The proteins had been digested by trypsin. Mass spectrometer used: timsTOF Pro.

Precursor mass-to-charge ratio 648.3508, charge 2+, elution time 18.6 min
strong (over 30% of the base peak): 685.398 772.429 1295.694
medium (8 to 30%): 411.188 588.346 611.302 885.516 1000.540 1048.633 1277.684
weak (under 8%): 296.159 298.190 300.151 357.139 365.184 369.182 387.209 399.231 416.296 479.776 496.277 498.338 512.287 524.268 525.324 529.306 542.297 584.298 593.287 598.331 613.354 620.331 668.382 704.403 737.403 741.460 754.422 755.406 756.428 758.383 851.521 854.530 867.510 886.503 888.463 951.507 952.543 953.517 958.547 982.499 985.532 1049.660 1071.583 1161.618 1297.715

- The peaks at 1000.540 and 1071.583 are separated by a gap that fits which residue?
  Gap: 71.043 | Match: alanine (A) | Residue mass: 71.037

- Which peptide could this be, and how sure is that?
  (-17.03)-QIADLSPGDKLR
Confidence in the match: secure
Competing matches: none found

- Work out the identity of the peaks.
  - y3, 416.296
- y5, 588.346
- y6, 685.398
- y7, 772.429
- y8, 885.516
- y9, 1000.540
- y10, 1071.583
- b3, 296.159
- b4, 411.188
- b5, 524.268
- b6, 611.302
- y6-NH3, 668.382
- y7-H2O, 754.422
- y7-NH3, 755.406
- y8-H2O, 867.510
- b6-H2O, 593.287
- a5, 496.277
- precursor, 1295.694
- int SPGD, 357.139

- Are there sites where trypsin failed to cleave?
  Missed sites: 1, after K10.

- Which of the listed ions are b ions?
  b3, b4, b5 and b6.

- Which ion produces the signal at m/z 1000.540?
  m/z 1000.540 is due to y9, that is, the last 9 residues (DLSPGDKLR), charge 1+.